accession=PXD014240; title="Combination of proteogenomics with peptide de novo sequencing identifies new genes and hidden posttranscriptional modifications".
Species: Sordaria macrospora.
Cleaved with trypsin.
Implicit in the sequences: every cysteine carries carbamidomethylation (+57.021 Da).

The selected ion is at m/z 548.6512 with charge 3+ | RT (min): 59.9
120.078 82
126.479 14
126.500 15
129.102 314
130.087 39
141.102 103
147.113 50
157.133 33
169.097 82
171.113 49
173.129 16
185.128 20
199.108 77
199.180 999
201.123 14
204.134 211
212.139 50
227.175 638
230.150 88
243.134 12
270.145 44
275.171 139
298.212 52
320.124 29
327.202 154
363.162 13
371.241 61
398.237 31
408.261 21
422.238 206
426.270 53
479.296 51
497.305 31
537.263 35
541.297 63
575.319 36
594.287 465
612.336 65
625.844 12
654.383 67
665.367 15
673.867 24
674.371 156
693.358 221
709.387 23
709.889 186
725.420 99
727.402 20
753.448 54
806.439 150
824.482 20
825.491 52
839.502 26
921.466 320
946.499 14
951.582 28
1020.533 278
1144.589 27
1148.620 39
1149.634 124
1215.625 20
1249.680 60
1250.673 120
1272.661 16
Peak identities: 120.08 immonium F, 129.10 y1-H2O, 130.09 y1-NH3, 141.10 internal AP-CO, 147.11 y1, 157.13 internal LA-CO, 169.10 internal AP, 171.11 internal PT-CO, 185.13 internal LA, 199.11 internal PT, 199.18 a2, 204.13 y2, 212.14 internal TK-H2O, 227.18 b2, 230.15 internal TK, 270.15 internal APT, 275.17 y3, 298.21 b3, 320.12 internal GDF, 327.20 internal PTK, 398.24 internal APTK, 422.24 y4, 426.27 internal PTKV, 537.26 y5, 541.30 internal PTKVD, 594.29 y6, 654.38 internal PTKVDL, 673.87 y13++, 693.36 y7, 709.39 y14++, 806.44 y8, 921.47 y9, 951.58 b9, 1020.53 y10, 1148.62 y11, 1249.68 y12
Proposed sequence: LLAPTKVDLVGDFAGK
P(correct): 0.99
Also possible: n/a
Mods: none | Elemental formula: C76H126N18O22 | Error: +1.4 ppm | Matched intensity: 80% | Backbone bonds with an ion: 14 of 15 | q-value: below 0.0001 | Protein: DEAD/DEAH box helicase (SMACR_01134, A0A8S8ZM46) | Protein positions: 27-42 | Taxon: Sordaria macrospora | Neutral mass: 1642.932 Da | Order taken from the database: none